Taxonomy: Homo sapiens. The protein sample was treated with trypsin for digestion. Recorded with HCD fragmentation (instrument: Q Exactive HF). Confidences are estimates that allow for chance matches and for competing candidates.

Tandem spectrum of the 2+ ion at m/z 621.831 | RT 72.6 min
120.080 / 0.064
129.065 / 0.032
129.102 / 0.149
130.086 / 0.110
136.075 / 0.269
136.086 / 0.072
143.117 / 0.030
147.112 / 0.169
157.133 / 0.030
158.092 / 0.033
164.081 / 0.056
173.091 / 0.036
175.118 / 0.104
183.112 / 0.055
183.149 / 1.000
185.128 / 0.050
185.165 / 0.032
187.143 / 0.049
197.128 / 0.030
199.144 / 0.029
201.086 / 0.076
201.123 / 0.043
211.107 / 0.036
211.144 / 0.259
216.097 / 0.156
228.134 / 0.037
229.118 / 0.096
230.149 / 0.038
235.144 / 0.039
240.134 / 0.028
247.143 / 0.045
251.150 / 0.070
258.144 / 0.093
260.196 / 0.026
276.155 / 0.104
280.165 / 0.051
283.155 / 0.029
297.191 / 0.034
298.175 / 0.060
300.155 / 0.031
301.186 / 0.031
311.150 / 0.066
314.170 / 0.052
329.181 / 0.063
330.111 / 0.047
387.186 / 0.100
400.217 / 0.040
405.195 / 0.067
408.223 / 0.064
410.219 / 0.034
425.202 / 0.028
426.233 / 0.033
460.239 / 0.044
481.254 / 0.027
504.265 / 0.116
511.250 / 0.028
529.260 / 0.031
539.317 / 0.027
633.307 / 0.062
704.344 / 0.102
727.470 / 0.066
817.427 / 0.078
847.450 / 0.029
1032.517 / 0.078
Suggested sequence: [Delta:H(2)C(2)]-ALSQLAEVEEK (0.85)
PTMs: an acetaldehyde adduct on the N-terminus
Calculated mass: 1241.6503 Da
Matched intensity: 69%
Backbone bonds with an ion: 9 of 10
Neutral mass: 1241.647 Da
Assigned peaks: {"183.149": "a2", "211.144": "b2", "147.112": "y1", "216.097": "internal SQ", "129.102": "y1-H2O", "504.265": "y4", "130.086": "y1-NH3", "276.155": "y2", "704.344": "y6", "387.186": "y3-H2O", "229.118": "internal EV", "258.144": "y2-H2O", "1032.517": "y9", "817.427": "y7", "201.086": "internal AE", "405.195": "y3", "408.223": "b4-H2O", "329.181": "internal LSQ", "633.307": "y5", "298.175": "b3", "183.112": "internal LS-H2O", "314.170": "internal LAE", "280.165": "b3-H2O", "185.128": "internal LA", "201.123": "internal LS", "400.217": "internal SQLA", "211.107": "internal EV-H2O", "173.091": "internal AE-CO", "426.233": "b4", "300.155": "internal AEV", "157.133": "internal LA-CO", "539.317": "b5"}